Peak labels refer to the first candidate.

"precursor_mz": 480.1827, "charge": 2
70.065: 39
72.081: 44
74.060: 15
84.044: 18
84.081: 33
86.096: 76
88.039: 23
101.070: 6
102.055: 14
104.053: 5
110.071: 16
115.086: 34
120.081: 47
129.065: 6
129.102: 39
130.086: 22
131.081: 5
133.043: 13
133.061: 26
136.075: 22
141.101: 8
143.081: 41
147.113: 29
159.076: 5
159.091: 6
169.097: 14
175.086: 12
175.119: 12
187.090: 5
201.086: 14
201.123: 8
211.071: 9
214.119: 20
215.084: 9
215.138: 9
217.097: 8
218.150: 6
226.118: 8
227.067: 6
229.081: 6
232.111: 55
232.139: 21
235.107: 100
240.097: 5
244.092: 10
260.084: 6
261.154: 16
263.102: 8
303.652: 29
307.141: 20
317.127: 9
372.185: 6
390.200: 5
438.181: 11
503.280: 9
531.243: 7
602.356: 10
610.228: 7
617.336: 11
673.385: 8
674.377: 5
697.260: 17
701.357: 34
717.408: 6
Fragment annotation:
  147.113 y1 +K
  307.141 y2 +C(+57.02)
  438.181 y3 +M
  610.228 y5 +GD
  697.260 y6 +S
  263.102 b2 +DF
  129.102 y1-H2O
  130.086 y1-NH3
  88.039 a1
  235.107 a2
  260.084 int. SGD
  84.081 imm(K-NH3)
  104.053 imm(M)
  120.081 imm(F)
  133.043 imm(C(cam))
Proposed sequence: DFSGDMC(+57.02)K
Certainty: 0.99
Also possible: none
Modifications: carbamidomethylation on C7
Monoisotopic mass: 958.3525 Da
Mass error: -1.7 ppm
Intensity explained: 33%
Cleavages seen: 5 of 7
From protein: Nucleolar transcription factor 1 (UBTF, P17480)
Taxon: Homo sapiens

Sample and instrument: Species in the dataset: Caenorhabditis elegans and Homo sapiens. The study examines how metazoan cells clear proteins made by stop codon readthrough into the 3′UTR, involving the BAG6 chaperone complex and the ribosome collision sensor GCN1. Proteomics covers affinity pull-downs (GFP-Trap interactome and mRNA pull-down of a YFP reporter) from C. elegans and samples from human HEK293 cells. Proteolytic enzyme: trypsin. Note that the data were acquired on Q Exactive HF with HCD fragmentation.